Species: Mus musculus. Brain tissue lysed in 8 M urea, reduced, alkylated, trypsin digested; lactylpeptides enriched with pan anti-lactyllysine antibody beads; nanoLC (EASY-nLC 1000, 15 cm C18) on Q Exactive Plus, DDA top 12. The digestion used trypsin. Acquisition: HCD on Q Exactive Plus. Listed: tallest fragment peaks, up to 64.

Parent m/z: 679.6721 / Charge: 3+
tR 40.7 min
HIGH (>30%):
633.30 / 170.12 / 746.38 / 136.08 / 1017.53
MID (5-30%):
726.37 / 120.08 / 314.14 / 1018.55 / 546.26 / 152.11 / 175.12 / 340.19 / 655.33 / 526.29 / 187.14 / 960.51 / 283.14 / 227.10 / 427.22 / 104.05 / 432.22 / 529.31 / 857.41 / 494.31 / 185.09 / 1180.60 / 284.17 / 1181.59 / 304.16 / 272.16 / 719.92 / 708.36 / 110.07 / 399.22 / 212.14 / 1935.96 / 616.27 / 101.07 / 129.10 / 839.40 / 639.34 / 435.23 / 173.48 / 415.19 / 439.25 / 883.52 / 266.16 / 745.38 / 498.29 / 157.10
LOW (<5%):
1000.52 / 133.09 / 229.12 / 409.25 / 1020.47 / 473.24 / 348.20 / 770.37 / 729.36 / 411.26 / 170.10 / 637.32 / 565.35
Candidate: SPELVEAMYGK[hydroxyisobutyryl]LSNQER
Posterior probability: 0.90
Elemental formula: C87H141N23O31S
Calculated monoisotopic mass: 2035.9885 Da
Bond coverage: 15 of 16
Protein match: Ataxin-10 (Atxn10, P28658)
Protein's organism: Mus musculus
Measured neutral mass: 2035.994 Da
Residues the ladder does not order: S1-P2
Identified fragments: {"y1": 175.12, "y2": 304.16, "y3": 432.22, "y4": 546.26, "y5": 633.30, "y6": 746.38, "y7": 960.51, "y8": 1017.53, "y9": 1180.60, "b2": 185.09, "b3": 314.14, "b4": 427.22, "b5": 526.29, "b6": 655.33, "b7": 726.37, "b8": 857.41, "b9": 1020.47, "y3-NH3": 415.19, "y5-NH3": 616.27, "y6-NH3": 729.36, "y8-NH3": 1000.52, "b6-H2O": 637.32, "b7-H2O": 708.36, "b8-H2O": 839.40, "a2": 157.10, "a4": 399.22, "a5": 498.29, "internal PE": 227.10, "internal VE": 229.12, "internal GK[hydroxyisobutyryl]": 272.16, "internal PEL": 340.19, "internal YGK[hydroxyisobutyryl]": 435.23, "internal PELV": 439.25, "internal PELVEA": 639.34, "Imm-Q": 101.07, "Imm-M": 104.05, "Imm-Y": 136.08}